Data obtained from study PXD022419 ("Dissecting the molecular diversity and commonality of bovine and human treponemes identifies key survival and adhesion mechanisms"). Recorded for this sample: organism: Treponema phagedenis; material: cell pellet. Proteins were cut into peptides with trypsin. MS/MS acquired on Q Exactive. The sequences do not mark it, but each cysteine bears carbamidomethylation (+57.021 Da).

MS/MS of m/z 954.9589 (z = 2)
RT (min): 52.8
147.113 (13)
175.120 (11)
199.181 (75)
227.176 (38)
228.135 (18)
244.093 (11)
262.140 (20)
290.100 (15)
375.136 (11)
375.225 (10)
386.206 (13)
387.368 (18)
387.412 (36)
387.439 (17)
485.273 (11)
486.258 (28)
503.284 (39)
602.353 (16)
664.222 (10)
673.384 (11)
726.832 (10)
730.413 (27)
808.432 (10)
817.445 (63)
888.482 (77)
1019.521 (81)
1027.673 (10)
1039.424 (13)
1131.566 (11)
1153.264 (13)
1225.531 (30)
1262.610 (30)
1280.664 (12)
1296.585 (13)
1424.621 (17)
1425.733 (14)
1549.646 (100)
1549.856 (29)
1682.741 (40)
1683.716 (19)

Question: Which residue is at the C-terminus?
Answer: That is lysine (K).

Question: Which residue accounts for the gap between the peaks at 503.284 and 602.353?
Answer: gap=99.069; residue=valine (V); residue mass=99.068

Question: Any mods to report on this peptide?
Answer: No, there is none to report.

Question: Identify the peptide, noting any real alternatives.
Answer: IISDSMNEMASGAVQIDK
Posterior probability: 0.99

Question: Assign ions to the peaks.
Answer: 1019.521 [y10], 888.482 [y9], 199.181 [a2], 817.445 [y8], 1682.741 [y16], 503.284 [y4], 227.176 [b2], 1262.610 [y12], 486.258 [y4-NH3], 730.413 [y7], 262.140 [y2], 228.135 [VQ internal], 602.353 [y5], 290.100 [SDS internal], 147.113 [y1], 375.136 [MNE internal], 244.093 [NE internal], 673.384 [y6], 485.273 [y4-H2O], 375.225 [y3]

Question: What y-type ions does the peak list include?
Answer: y1, y2, y3, y4, y5, y6, y7, y8, y9, y10, y12 and y16.

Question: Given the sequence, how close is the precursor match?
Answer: The m/z should be 954.9557 in theory, so the error is +3.3 ppm.

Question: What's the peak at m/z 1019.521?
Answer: Ion y10 is the peak at m/z 1019.521: the last 10 residues (MASGAVQIDK), charge 1+.

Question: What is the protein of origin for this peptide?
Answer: HAMP domain protein (FUT82_15915, A0A0B7H273, Treponema phagedenis), residues 350 to 367.